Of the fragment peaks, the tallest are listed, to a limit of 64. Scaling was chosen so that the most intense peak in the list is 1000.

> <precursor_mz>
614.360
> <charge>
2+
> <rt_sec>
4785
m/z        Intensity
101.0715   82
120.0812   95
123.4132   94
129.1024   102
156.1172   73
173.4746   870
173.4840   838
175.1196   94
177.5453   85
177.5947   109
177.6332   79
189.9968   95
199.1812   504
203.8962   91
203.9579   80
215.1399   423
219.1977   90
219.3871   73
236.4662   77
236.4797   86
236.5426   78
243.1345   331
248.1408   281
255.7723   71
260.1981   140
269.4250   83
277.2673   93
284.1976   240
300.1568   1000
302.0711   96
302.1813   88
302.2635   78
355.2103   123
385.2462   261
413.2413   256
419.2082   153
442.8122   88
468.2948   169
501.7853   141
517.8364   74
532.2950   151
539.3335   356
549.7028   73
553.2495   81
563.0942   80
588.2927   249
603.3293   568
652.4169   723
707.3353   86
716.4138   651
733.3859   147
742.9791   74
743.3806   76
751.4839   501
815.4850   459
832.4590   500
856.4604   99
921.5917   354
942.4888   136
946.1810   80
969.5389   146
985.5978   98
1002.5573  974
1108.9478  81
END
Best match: LEGLVLAIPM[+15.9949]R (confidence 99%)
Mods: oxidation on M10; Protein match: Large ribosomal subunit protein bL9 (rplI, Q72DH1); Position in protein: 72-82; Taxon: Nitratidesulfovibrio vulgaris; Order taken from the database: L1-E2, P9-M10
Interpreted peaks:
ion	m/z
y(1)+ +R	175.12
y(3)+ +PM[+15.9949]	419.21
y(4)+ +I	532.30
y(5)+ +A	603.33
y(6)+ +L	716.41
y(7)+ +V	815.49
y(9)+ +GL	985.60
b(2)+ +LE	243.13
b(3)+ +G	300.16
b(4)+ +L	413.24
y(3)-CH4SO+	355.21
y(4)-CH4SO+	468.29
y(5)-CH4SO+	539.33
y(6)-CH4SO+	652.42
y(7)-CH4SO+	751.48
y(9)-CH4SO+	921.59
a(2)+	215.14
a(4)+	385.25
Probably co-isolated: LIGIVSDRDIK, 2+, precursor 614.87. Ions: y(2)+ 260.20, b(3)+ 284.20, y(6)+ 733.39, y(7)+ 832.46, b(9)+ 969.54, y(9)+ 1002.56

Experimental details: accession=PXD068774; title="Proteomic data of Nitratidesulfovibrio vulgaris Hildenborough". Species of origin: Nitratidesulfovibrio vulgaris str. Hildenborough. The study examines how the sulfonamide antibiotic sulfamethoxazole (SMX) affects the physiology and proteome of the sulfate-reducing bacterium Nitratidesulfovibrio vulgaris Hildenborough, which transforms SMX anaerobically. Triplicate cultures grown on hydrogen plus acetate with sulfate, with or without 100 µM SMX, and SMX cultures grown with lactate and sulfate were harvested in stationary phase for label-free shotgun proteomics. Conditions of this sample: strain: Hildenborough DSM 644; material: whole cell pellet; treatment: no sulfamethoxazole; dose: 0 µM; medium: hydrogen, acetate, sulfate; time: day 31, late stationary phase; extract: tryptic digest of crude extract. Protein digestion was performed with trypsin. MS2 spectra: HCD, acquired on Orbitrap Fusion.